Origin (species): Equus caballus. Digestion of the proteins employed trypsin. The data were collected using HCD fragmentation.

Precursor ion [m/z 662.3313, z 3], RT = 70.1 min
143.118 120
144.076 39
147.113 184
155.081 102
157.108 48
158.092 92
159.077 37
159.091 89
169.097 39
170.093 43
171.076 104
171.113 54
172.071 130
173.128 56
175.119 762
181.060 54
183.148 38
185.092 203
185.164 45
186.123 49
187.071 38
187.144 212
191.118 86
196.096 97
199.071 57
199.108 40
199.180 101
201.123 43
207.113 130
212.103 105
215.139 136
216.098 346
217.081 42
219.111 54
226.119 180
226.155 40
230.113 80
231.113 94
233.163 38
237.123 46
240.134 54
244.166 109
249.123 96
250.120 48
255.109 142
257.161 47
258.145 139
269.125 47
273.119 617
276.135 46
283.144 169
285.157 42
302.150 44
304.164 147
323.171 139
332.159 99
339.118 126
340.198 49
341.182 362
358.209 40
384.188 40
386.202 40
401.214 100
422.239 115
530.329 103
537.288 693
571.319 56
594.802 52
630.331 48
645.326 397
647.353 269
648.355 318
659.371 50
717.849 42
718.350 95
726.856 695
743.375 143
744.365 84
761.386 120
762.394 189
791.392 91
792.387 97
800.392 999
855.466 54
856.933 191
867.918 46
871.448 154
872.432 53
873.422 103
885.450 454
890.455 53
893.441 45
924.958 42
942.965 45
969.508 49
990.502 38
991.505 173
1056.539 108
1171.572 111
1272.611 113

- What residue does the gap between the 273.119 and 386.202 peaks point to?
  Gap 113.083: leucine or isoleucine (L/I), residue mass 113.084.

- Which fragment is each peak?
  175.12 is y(1)+ +R; 304.16 is y(2)+ +E; 530.33 is y(4)+ +IL; 659.37 is y(5)+ +E; 537.29 is y(9)++; 594.80 is y(10)++ +D; 645.33 is y(11)++ +T; 726.86 is y(12)++ +Y; 800.39 is y(13)++ +F; 856.93 is y(14)++ +L; 885.45 is y(15)++ +G; 216.10 is b(2)+ +TN; 273.12 is b(3)+ +G; 386.20 is b(4)+ +L; 157.11 is y(1)-H2O+; 158.09 is y(1)-NH3+; 855.47 is y(7)-NH3+; 969.51 is y(8)-NH3+; 1056.54 is y(9)-NH3+; 1171.57 is y(10)-NH3+; 1272.61 is y(11)-NH3+; 717.85 is y(12)-H2O++; 718.35 is y(12)-NH3++; 791.39 is y(13)-H2O++; 199.07 is b(2)-NH3+; 255.11 is b(3)-H2O+; 358.21 is a(4)+; 143.12 is int(GL-CO); 144.08 is int(NG-CO); 171.11 is int(GL); 172.07 is int(NG); 217.08 is int(TD); 285.16 is int(NGL)

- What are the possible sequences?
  {"TNGLFYTDSNGREILER": 0.99}

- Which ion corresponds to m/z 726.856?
  Peak at m/z 726.856, assigned y(12)++: the last 12 residues (YTDSNGREILER), charge 2+.

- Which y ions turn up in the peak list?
  y1, y2, y4, y5, y9, y10, y11, y12, y13, y14 and y15.